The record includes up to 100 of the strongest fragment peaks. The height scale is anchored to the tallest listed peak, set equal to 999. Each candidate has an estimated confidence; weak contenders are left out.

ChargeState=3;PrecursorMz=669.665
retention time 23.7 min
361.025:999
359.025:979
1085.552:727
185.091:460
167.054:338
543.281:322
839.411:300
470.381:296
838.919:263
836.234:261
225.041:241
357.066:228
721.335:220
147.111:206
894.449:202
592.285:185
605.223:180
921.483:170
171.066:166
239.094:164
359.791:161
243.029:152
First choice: TTQPQTGAHPGPISTQTER
Reliability: possible, 60%
Close rivals: none
Neutral mass: 2005.973 Da
Fragment matches: 721.335 y6 | 1085.552 y10 | 543.281 y10++ | 838.919 y16++ | 894.449 y17-NH3++ | 185.091 b2-H2O | 592.285 internal PQTGAH

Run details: The biological source of the sample is Nitrospira moscoviensis. Experimental condition: run type: fraction series; strain: M-1; genome: NZ_CP011801.1; material: cells; medium: NOB mineral salts medium with nitrite; setting: membrane bioreactor, steady state; extract: soluble protein fraction, high pH reversed-phase fractionated; fraction: high pH fraction 3. Enzyme used for proteolysis: trypsin. Spectra from Q Exactive.